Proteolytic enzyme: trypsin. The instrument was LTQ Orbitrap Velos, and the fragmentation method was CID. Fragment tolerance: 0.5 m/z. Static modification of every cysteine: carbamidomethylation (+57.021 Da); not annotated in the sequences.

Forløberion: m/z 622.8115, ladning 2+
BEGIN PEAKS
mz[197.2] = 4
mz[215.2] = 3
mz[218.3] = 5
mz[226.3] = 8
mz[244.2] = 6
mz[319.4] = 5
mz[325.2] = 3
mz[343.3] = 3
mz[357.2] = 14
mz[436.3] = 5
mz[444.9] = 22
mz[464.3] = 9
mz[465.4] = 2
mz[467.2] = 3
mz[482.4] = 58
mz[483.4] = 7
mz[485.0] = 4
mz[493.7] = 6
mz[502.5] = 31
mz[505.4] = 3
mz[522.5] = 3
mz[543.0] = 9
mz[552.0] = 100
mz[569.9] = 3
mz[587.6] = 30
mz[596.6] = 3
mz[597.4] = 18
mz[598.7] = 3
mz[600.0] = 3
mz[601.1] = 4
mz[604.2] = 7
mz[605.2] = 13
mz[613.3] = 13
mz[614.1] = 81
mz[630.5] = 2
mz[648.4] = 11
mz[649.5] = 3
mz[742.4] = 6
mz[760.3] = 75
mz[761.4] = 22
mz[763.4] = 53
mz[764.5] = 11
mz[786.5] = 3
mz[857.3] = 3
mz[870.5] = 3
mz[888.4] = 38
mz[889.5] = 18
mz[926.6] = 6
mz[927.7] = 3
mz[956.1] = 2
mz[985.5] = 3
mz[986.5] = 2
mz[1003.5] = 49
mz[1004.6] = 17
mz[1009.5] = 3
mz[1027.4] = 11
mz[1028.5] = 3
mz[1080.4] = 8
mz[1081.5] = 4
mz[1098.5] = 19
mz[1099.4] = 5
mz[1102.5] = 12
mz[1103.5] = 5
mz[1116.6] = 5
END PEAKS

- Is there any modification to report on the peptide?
  No reportable modification.

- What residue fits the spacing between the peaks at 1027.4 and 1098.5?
  For a gap of 71.1, the match is alanine (A), with residue mass 71.0.

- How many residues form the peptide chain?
  11 residues in total.

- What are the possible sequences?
  - AAVDKYDYTAK | high, 99%

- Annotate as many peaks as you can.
  y2 218.3
y4 482.4
y5 597.4
y6 760.3
y7 888.4
y7^2+ 444.9
y8 1003.5
y8^2+ 502.5
y9 1102.5
y9^2+ 552.0
y10^2+ 587.6
b4 357.2
b6 648.4
b7 763.4
b9 1027.4
b10 1098.5
y4-18 464.3
y6-18 742.4
y7-18 870.5
y8-18 985.5
y9-18^2+ 543.0
b5-18 467.2
b6-18 630.5
b9-18 1009.5
p-18^2+ 614.1
y4-18 isotope 465.4
y4 isotope 483.4
b6 isotope 649.5
y6 isotope 761.4
b7 isotope 764.5
y7 isotope 889.5
y8 isotope 1004.6
b9 isotope 1028.5
b10 isotope 1099.4
y9 isotope 1103.5